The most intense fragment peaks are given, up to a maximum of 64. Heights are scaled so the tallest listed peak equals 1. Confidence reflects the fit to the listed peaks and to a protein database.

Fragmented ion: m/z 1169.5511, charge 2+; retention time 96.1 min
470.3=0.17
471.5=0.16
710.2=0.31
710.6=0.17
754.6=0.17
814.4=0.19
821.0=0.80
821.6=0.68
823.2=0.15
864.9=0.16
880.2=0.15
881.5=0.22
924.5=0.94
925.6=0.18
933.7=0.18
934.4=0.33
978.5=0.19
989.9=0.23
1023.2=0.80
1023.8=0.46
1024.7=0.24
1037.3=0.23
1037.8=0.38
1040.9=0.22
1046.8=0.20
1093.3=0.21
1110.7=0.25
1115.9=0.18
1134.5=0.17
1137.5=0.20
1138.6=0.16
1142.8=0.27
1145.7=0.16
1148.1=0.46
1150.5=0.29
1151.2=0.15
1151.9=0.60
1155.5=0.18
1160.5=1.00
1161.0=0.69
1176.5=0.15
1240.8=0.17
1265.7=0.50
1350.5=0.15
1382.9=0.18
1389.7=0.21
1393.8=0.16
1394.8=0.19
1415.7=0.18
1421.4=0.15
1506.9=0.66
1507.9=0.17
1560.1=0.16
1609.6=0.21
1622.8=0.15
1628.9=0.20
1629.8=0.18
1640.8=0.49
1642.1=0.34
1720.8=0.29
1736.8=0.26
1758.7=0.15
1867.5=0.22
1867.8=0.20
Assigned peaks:
710.2,y5
823.2,y6 +I
924.5,y7 +T
1037.8,y8 +I
1150.5,y9 +I
1265.7,y10 +D
1393.8,y11 +K
1506.9,y12 +L
1736.8,y14 +DD
1040.9,y18++
1628.9,b15
470.3,b5-NH3
814.4,b8-H2O
1160.5,parent-H2O++
925.6,y7 13C
1507.9,y12 13C
1629.8,b15 13C
Top candidate: EQGATDDDLKDIITIENYER
Probability: 99%
Formula: C98H156N26O40
Monoisotopic mass: 2337.0972 Da
Share of listed intensity explained: 32%
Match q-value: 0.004
From protein: peptidylprolyl isomerase (AB1Y20_015325, A0AB34K159)
Observed mass: 2337.088 Da
Order taken from the database: E1-Q2, G3-D6, E16-R20

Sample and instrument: Derived from Prymnesium parvum. The protease here was trypsin. Fragmentation was carried out by CID, with Orbitrap Fusion as the instrument. Low-resolution MS/MS; allow 0.5 m/z on fragment masses.